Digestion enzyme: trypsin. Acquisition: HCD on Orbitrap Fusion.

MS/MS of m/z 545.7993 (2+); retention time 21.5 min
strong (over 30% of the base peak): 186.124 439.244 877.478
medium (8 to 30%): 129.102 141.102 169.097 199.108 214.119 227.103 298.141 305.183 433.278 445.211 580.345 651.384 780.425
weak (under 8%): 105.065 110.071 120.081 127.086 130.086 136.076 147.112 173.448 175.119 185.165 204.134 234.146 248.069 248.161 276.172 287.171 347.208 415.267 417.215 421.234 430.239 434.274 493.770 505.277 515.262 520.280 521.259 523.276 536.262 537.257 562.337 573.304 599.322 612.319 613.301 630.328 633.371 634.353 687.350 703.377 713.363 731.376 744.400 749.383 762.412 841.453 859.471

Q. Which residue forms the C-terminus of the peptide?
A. Lysine [K].

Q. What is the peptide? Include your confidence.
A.
* NVPEAFKGTK, 99%

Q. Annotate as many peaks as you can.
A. y1 at 147.112 | y2 at 248.161 | y3 at 305.183 | y4 at 433.278 | y5 at 580.345 | y6 at 651.384 | y7 at 780.425 | y8 at 877.478 | y8^2 at 439.244 | b2 at 214.119 | y1-H2O at 129.102 | y1-NH3 at 130.086 | y3-H2O at 287.171 | y4-H2O at 415.267 | y5-H2O at 562.337 | y6-H2O at 633.371 | y6-NH3 at 634.353 | y7-H2O at 762.412 | y8-H2O at 859.471 | y8-H2O^2 at 430.239 | a2 at 186.124 | int PE-CO at 199.108 | int PE at 227.103 | int FK at 276.172 | int PEA at 298.141 | int AFK at 347.208 | int PEAF at 445.211 | int PEAFK at 573.304 | int PEAFKG at 630.328 | imm F at 120.081

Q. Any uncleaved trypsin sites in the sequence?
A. 1, located after K7.

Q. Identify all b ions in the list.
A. b2.

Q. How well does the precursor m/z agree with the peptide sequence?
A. m/z (calc) = 545.7982; error = +2.0 ppm.